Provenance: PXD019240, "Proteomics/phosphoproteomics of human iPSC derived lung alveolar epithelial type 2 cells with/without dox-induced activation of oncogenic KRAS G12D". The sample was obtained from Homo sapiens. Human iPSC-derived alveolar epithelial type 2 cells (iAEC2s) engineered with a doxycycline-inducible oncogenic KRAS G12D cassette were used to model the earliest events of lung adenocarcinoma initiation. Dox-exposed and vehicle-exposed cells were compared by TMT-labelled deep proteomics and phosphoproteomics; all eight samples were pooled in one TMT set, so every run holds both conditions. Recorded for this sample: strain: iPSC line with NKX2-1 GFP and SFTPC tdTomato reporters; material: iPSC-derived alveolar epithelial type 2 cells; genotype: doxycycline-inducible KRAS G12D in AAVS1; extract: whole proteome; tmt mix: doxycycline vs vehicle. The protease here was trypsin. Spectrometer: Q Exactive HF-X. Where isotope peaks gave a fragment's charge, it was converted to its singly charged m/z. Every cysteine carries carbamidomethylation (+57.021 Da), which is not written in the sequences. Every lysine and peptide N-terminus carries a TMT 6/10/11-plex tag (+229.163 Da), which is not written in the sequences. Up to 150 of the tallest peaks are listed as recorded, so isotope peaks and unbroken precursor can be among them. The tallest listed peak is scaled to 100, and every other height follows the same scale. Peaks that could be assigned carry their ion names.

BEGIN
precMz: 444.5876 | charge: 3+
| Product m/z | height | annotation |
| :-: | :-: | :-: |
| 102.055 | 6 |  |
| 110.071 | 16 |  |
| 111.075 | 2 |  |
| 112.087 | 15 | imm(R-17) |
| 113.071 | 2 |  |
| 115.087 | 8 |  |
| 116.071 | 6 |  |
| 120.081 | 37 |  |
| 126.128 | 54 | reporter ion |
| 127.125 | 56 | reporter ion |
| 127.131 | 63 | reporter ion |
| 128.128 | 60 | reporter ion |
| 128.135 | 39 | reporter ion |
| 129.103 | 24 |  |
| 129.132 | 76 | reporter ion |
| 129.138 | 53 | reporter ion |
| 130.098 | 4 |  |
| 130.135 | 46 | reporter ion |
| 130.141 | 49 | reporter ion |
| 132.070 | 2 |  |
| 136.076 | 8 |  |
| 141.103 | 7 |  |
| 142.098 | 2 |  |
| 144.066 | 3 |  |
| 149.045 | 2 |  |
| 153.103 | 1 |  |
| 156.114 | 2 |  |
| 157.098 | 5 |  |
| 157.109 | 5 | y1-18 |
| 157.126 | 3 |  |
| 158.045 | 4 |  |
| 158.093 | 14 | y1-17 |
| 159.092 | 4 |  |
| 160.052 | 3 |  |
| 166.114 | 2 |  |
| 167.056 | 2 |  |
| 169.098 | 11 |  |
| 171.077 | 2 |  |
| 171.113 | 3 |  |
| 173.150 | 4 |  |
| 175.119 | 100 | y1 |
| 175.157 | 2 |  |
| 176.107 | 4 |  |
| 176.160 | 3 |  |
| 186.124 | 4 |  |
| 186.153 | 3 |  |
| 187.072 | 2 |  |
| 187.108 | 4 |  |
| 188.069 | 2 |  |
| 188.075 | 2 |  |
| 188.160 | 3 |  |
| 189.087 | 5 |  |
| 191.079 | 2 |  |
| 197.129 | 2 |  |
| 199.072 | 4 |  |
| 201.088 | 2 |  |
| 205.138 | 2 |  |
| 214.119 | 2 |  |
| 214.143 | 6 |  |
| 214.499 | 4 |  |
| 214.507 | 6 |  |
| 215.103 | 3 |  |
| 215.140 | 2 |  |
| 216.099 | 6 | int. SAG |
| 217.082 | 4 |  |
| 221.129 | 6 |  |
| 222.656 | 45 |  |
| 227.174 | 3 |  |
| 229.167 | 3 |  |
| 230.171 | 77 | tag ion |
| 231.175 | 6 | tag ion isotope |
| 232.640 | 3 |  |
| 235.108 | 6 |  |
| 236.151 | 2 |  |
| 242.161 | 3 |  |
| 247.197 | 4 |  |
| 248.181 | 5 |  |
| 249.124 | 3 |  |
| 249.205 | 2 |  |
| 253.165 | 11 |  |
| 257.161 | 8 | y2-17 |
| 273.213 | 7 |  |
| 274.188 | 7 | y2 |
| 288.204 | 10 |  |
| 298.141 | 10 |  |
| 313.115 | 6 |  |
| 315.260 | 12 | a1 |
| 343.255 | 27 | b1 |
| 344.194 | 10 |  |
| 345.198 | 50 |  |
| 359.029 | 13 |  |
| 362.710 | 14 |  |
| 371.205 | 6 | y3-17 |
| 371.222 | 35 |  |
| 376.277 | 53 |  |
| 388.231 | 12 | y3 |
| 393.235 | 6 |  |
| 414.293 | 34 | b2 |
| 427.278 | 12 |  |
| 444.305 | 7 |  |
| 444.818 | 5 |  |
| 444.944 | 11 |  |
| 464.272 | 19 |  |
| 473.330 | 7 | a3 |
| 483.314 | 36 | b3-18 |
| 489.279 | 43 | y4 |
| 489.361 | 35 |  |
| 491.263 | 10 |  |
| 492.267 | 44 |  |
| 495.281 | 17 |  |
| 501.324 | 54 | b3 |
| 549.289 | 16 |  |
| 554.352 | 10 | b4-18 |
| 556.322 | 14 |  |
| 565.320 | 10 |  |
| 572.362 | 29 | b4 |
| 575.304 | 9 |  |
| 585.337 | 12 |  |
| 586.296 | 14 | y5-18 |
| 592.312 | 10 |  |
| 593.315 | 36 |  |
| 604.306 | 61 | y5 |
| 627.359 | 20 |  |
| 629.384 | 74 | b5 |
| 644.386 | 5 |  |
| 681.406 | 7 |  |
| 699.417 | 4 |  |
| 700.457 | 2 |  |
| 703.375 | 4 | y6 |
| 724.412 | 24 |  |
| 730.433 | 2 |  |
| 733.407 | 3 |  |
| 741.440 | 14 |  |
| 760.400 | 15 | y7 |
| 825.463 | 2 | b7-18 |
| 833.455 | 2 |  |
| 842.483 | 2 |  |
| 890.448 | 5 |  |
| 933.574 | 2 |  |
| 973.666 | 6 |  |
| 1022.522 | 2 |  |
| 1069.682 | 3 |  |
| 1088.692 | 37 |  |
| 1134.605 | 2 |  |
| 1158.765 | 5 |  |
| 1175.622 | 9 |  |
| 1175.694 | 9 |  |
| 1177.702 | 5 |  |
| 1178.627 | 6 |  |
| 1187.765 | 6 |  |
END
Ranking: {"LASAGVDTNVR": "99%"}
PTMs: only the fixed ones; Calculated monoisotopic mass: 1330.7408 Da; Matched intensity: 54%; Bonds covered: 10 of 10; Protein: Chromatin assembly factor 1 subunit B (CHAF1B, Q13112); Precursor neutral mass: 1330.741 Da